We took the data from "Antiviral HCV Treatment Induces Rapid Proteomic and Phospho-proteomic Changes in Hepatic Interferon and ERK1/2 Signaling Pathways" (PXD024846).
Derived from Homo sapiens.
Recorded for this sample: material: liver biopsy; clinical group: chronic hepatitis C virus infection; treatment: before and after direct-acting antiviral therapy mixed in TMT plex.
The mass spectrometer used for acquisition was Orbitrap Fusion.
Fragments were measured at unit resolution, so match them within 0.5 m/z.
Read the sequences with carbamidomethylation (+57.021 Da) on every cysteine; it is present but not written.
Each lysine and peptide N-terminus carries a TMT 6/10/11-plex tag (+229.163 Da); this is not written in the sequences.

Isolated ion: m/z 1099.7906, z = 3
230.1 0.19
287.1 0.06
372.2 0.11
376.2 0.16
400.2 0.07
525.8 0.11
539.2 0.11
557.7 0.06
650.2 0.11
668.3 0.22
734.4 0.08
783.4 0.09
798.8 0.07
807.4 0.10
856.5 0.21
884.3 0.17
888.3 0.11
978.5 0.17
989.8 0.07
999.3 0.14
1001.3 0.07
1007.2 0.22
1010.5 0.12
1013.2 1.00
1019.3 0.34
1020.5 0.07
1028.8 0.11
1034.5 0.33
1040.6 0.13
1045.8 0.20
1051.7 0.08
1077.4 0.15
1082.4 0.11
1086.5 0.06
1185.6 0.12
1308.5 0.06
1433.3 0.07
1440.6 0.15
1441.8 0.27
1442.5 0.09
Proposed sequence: unassigned
Observed mass: 3296.350 Da